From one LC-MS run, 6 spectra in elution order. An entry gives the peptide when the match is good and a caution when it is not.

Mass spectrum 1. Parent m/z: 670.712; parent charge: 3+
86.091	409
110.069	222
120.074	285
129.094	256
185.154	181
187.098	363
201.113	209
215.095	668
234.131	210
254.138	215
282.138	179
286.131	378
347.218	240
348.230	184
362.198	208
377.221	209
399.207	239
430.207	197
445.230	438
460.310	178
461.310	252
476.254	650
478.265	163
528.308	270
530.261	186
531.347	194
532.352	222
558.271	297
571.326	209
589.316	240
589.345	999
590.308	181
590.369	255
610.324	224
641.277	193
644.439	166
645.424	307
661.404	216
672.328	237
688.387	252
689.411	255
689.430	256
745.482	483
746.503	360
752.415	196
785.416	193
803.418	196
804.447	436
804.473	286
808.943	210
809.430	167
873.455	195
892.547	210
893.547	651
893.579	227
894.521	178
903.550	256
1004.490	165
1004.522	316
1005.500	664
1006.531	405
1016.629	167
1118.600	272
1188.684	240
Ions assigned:
m/z 460.31: y4+
m/z 531.35: y5+ +A
m/z 644.44: y6+ +I
m/z 745.48: y7+ +T
m/z 892.55: y8+ +F
m/z 476.25: b5+
m/z 589.35: b6+ +L
m/z 1005.50: b10+
m/z 1118.60: b11+ +L
m/z 571.33: b6-H2O+
m/z 785.42: b8-H2O+
m/z 110.07: imm H
Leading candidate: HGPIALVDSN[+0.9840]LFTIALLSK - 0.75; else HGPIALVDSNLFTIALLSK selected as M+1 - 0.05
Either deamidation, or the instrument picked a heavier isotope.

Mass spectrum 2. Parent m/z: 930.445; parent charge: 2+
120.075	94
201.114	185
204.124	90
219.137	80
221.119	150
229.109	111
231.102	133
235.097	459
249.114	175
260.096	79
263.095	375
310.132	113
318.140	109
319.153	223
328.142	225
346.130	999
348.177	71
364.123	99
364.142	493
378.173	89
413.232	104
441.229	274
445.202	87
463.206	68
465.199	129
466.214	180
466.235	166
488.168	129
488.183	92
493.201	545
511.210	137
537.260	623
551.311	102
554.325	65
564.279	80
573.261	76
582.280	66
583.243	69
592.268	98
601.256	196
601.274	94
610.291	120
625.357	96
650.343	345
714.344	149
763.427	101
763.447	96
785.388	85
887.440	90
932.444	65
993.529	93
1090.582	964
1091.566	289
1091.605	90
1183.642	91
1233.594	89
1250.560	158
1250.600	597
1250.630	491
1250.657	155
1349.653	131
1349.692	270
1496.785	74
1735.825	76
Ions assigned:
m/z 466.24: y3+ +FD[+57.0215]K
m/z 537.26: y4+ +A
m/z 650.34: y5+ +I
m/z 763.43: y6+ +I
m/z 993.53: y8+ +TE
m/z 1090.58: y9+ +P
m/z 1250.60: y10+ +C[+57.0215]
m/z 1349.69: y11+ +V
m/z 511.21: b4+
m/z 610.29: b5+ +V
m/z 1233.59: y10-NH3+
m/z 493.20: b4-H2O+
m/z 592.27: b5-H2O+
m/z 488.18: internal C[+57.0215]PTE
m/z 625.36: internal PTEIIA
Leading candidate: DFTFVC[+57.0215]PTEIIAFD[+57.0215]K - 0.65; else DFTFVC[+57.0215]PTEIIAFDK[+57.0215] - 0.05
The peaks do not settle the modification site.

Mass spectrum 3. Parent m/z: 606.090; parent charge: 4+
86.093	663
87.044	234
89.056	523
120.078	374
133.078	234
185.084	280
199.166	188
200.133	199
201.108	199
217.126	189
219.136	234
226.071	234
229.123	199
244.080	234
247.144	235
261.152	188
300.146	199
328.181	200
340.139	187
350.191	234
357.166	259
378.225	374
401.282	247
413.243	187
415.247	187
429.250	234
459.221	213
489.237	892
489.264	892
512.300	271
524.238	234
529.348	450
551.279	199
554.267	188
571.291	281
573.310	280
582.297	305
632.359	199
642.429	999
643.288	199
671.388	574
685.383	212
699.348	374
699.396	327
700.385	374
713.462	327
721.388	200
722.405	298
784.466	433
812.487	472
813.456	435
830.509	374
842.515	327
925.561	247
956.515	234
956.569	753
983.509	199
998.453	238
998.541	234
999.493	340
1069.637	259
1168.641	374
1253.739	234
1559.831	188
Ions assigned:
m/z 401.28: y3+ +ILR
m/z 529.35: y4+ +Q
m/z 642.43: y5+ +L
m/z 713.46: y6+ +A
m/z 842.52: y7+ +E
m/z 956.57: y8+ +N
m/z 1069.64: y9+ +I
m/z 1253.74: y11+ +PS
m/z 489.26: b3+ +[+57.0215]-RFQ
m/z 699.40: b5+ +PI
m/z 812.49: b6+ +L
m/z 925.56: b7+ +L
m/z 1168.64: b9+ +NE
m/z 413.24: y7-NH3++
m/z 120.08: imm F
Leading candidate: [+57.0215]-RFQPILLNEPSINEALQILR - 0.65

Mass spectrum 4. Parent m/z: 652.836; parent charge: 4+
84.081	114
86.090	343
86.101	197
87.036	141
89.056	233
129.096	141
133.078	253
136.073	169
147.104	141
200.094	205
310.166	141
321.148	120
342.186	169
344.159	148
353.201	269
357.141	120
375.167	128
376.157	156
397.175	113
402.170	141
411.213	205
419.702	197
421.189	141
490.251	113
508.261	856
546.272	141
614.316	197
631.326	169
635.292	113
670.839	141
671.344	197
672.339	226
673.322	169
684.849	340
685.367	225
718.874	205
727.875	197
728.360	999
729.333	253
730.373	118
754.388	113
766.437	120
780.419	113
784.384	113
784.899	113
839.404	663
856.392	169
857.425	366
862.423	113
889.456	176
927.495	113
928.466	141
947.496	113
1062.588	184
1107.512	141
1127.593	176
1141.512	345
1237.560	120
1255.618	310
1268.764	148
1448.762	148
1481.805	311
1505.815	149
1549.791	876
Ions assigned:
m/z 671.34: y5+
m/z 728.36: y6+ +G
m/z 1127.59: y10+
m/z 342.19: b3+ +IPM
m/z 546.27: b5+ +FG
m/z 1255.62: b11+
m/z 684.85: b12++ +L
m/z 784.90: b14++ +LS
m/z 839.40: y7-NH3+
m/z 419.70: y7-H2O++
m/z 84.08: imm K-NH3
Leading candidate: IPMFGIC[+57.0215]LGHQ[+0.9840]LLSIAQGYPTYK - 0.30; else IPMFGIC[+57.0215]LGHQLLSIAQGYPTYK selected as M+1 - 0.25
Either deamidation, or the instrument picked a heavier isotope.

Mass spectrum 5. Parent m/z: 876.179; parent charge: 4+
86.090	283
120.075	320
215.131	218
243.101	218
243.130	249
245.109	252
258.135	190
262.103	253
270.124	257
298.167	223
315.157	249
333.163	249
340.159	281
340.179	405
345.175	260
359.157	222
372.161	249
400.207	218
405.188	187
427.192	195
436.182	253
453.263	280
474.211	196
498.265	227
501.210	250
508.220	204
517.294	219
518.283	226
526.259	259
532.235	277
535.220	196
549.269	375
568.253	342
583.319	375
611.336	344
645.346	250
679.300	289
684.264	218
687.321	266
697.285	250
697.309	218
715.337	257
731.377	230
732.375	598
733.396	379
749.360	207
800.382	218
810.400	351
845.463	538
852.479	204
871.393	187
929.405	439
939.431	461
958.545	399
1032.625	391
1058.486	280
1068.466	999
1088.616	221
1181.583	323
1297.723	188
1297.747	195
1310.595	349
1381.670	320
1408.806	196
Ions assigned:
m/z 517.29: y4+
m/z 645.35: y5+ +Q
m/z 732.38: y6+ +S
m/z 845.46: y7+ +I
m/z 958.55: y8+ +I
m/z 1297.75: y11+ +PLE
m/z 243.10: b2+ +NQ
m/z 1058.49: b11+
m/z 315.16: y2-H2O+
m/z 526.26: b5-H2O+
Leading candidate: NQLTSVGDEGGFAPNFNNNVEPLEIISQAIE[+57.0215]K - 0.35; else NQLTSVGDEGGFAPNFNNNVEPLEIISQAIEK[+57.0215] - 0.05
The peaks do not settle the modification site.

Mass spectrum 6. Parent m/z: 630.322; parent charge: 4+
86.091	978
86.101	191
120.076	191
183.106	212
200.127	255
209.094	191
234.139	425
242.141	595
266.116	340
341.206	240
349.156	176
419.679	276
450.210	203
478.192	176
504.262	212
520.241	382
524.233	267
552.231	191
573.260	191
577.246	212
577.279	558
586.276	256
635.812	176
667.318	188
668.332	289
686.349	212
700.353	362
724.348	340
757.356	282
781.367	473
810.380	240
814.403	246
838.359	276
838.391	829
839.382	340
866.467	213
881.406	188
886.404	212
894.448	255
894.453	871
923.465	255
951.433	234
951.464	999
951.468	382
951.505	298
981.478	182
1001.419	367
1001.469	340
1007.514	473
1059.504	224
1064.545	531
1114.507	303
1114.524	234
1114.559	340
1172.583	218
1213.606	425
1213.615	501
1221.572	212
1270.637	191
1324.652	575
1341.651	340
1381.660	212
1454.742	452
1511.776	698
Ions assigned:
m/z 814.40: y7+
m/z 586.28: y10++ +LDE
m/z 1270.64: y11+ +V
m/z 635.81: y11++
m/z 1511.78: y13+ +LQ
m/z 667.32: b6+
m/z 781.37: b7+ +N
m/z 894.45: b8+ +L
m/z 1007.51: b9+ +L
m/z 504.26: b9++
m/z 577.28: y10-H2O++
m/z 1381.66: y12-NH3+
Leading candidate: AHPDVFNLLLQVLDEGH[+57.0215]LTDSK - 0.30

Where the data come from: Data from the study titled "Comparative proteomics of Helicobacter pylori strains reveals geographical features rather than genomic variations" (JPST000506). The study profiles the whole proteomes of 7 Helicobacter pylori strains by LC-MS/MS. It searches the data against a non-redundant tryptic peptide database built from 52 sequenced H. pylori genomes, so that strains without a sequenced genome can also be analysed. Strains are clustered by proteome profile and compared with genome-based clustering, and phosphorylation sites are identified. Conditions of this sample: organism: Helicobacter pylori. The digestion used trypsin.